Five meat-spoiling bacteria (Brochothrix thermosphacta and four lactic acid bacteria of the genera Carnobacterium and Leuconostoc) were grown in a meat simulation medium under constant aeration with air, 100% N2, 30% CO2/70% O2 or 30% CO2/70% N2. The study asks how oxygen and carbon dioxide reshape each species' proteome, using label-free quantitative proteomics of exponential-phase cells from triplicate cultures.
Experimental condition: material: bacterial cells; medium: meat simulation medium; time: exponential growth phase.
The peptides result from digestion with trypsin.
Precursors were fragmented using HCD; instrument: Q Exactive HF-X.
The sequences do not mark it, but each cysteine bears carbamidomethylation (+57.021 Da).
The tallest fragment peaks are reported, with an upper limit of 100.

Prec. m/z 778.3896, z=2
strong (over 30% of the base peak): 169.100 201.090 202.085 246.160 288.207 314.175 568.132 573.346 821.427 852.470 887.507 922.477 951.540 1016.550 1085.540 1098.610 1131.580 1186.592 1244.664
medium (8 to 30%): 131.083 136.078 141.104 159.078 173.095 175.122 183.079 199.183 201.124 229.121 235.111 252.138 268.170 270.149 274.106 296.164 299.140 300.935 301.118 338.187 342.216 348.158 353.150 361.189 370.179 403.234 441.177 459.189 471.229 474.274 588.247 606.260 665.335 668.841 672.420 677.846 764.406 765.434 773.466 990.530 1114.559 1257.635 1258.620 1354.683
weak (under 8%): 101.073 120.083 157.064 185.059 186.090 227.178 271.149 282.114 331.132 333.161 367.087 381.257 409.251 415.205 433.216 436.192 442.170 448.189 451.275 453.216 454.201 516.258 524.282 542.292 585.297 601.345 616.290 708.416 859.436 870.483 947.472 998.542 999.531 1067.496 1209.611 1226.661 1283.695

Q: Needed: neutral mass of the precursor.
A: 1554.765 Da [(m/z − 1.00728) × 2].

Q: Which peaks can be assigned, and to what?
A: y1 +R = 175.122 | y2 +I = 288.207 | y3 +D = 403.234 | y5 +FD = 665.335 | y6 +V = 764.406 | y7 +G = 821.427 | y8 +T = 922.477 | y9 +Y = 1085.540 | y10 +T = 1186.592 | y11 +A = 1257.635 | y12 +P = 1354.683 | y12++ = 677.846 | b2 +SN = 202.085 | b3 +P = 299.140 | b4 +A = 370.179 | b5 +T = 471.229 | y12-H2O++ = 668.841 | b2-NH3 = 185.059 | b3-NH3 = 282.114 | b4-NH3 = 353.150 | b5-H2O = 453.216 | b5-NH3 = 454.201 | int PAT-H2O = 252.138 | int PAT = 270.149 | int PATY = 433.216 | imm F = 120.083 | imm Y = 136.078

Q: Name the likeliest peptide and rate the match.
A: SNPATYTGVFDDIR (90%)

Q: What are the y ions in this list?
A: y1, y2, y3, y5, y6, y7, y8, y9, y10, y11 and y12.

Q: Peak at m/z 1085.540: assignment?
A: The ion y9 gives the peak at m/z 1085.540; it corresponds to the last 9 residues (YTGVFDDIR), charge 1+.

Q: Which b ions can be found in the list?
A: b2, b3, b4 and b5.

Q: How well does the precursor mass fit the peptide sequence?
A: The calculated m/z equals 778.3730; accordingly, the error equals +21.3 ppm.